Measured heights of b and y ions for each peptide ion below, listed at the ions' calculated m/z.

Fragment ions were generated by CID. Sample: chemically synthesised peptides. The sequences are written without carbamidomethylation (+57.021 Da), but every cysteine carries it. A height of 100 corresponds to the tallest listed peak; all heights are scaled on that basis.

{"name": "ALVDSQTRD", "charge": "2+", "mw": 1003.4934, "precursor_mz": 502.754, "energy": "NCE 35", "moz": [185.128, 284.197, 290.146, 391.194, 399.224, 410.693, 436.235, 467.235, 486.256, 519.252, 606.284, 614.314, 715.362, 721.311, 820.380, 871.463], "abundance": [32, 23, 11, 21, 15, 60, 83, 9, 10, 11, 27, 12, 6, 100, 92, 5], "ion": ["b2", "b3", "y2", "y3", "b4", "y7²⁺", "b8²⁺", "y8²⁺", "b5", "y4", "y5", "b6", "b7", "y6", "y7", "b8"]}

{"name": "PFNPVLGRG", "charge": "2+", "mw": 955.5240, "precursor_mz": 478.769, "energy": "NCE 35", "moz": [245.128, 289.162, 299.687, 356.709, 359.171, 402.246, 430.243, 441.253, 456.224, 501.314, 555.293, 598.367, 668.377, 712.410, 859.478], "abundance": [31, 10, 2, 10, 62, 8, 1, 10, 5, 4, 2, 100, 4, 78, 8], "ion": ["b2", "y3", "y6²⁺", "y7²⁺", "b3", "y4", "y8²⁺", "b8²⁺", "b4", "y5", "b5", "y6", "b6", "y7", "y8"]}

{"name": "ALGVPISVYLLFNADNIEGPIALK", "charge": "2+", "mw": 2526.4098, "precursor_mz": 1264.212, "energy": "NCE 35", "moz": [444.318, 541.371, 551.355, 598.392, 638.387, 727.435, 737.456, 757.914, 840.519, 895.988, 900.519, 945.522, 954.562, 989.038, 1013.603, 1045.580, 1069.589, 1094.107, 1126.687, 1140.626, 1143.641, 1228.694, 1254.669, 1273.755, 1387.798, 1401.737, 1458.836, 1514.821, 1573.862, 1627.905, 1687.905, 1790.969, 1800.990, 1890.037, 1930.032, 1977.069, 1987.053], "abundance": [2, 14, 3, 42, 5, 34, 8, 3, 11, 8, 9, 1, 30, 2, 16, 4, 37, 21, 22, 39, 3, 4, 51, 4, 8, 100, 14, 55, 13, 28, 6, 40, 21, 7, 23, 14, 9], "ion": ["y4", "y5", "b6", "y6", "b7", "y7", "b8", "y14²⁺", "y8", "y16²⁺", "b9", "y17²⁺", "y9", "y18²⁺", "b10", "y19²⁺", "y10", "y20²⁺", "b11", "y11", "y21²⁺", "y23²⁺", "y12", "b12", "b13", "y13", "b14", "y14", "b15", "y15", "b16", "y16", "b17", "y17", "b18", "y18", "b19"]}

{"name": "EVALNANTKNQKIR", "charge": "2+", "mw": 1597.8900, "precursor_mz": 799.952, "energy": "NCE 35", "moz": [288.203, 300.155, 413.239, 416.298, 471.256, 527.282, 528.278, 536.815, 544.357, 592.307, 593.836, 598.320, 650.378, 656.354, 658.399, 685.897, 712.362, 712.896, 735.431, 786.494, 813.410, 887.542, 941.505, 1001.585, 1055.548, 1072.622, 1183.607, 1186.665, 1299.749, 1311.702, 1370.786, 1424.786], "abundance": [4, 9, 6, 6, 3, 4, 4, 10, 15, 3, 22, 7, 45, 3, 49, 100, 4, 12, 39, 19, 1, 31, 4, 52, 12, 42, 3, 58, 6, 4, 7, 15], "ion": ["y2", "b3", "b4", "y3", "b9²⁺", "b5", "b10²⁺", "y9²⁺", "y4", "b11²⁺", "y10²⁺", "b6", "y11²⁺", "b12²⁺", "y5", "y12²⁺", "b7", "b13²⁺", "y13²⁺", "y6", "b8", "y7", "b9", "y8", "b10", "y9", "b11", "y10", "y11", "b12", "y12", "b13"]}